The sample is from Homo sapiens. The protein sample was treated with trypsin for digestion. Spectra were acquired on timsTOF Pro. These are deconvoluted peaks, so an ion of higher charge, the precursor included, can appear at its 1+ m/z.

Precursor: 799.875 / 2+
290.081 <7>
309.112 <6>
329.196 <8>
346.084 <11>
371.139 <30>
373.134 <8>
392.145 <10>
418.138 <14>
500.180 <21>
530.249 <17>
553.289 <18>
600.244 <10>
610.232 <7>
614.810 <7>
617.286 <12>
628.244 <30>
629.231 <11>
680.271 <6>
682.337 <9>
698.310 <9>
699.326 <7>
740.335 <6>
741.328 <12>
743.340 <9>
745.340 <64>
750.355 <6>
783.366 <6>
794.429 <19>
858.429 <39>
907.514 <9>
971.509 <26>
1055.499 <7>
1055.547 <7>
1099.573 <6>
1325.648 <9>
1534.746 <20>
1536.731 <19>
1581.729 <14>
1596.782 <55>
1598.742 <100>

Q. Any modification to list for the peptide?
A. Yes, as follows: cyclisation to pyroglutamate on the N-terminus, carbamidomethylation on C3 and oxidation on M11.

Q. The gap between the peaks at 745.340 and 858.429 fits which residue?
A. Delta = 113.089; match: leucine or isoleucine (L/I) (residue mass 113.084).

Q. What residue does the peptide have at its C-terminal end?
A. R (arginine).

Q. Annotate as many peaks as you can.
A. 530.249: y_4+ | 617.286: y_5+ | 745.340: y_6+ | 858.429: y_7+ | 971.509: y_8+ | 1099.573: y_9+ | 614.810: y_10++ | 371.139: b_3+ | 500.180: b_4+ | 628.244: b_5+ | 741.328: b_6+ | 329.196: y_3-CH4SO+ | 553.289: y_5-CH4SO+ | 794.429: y_7-CH4SO+ | 907.514: y_8-CH4SO+ | 610.232: b_5-H2O+ | 600.244: a_5+ | 1598.742: parent+ | 418.138: internal C(+57.02)EQ

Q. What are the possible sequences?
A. (-17.03)-QVC(+57.02)EQLIQSHM(+15.99)AR, probability 0.99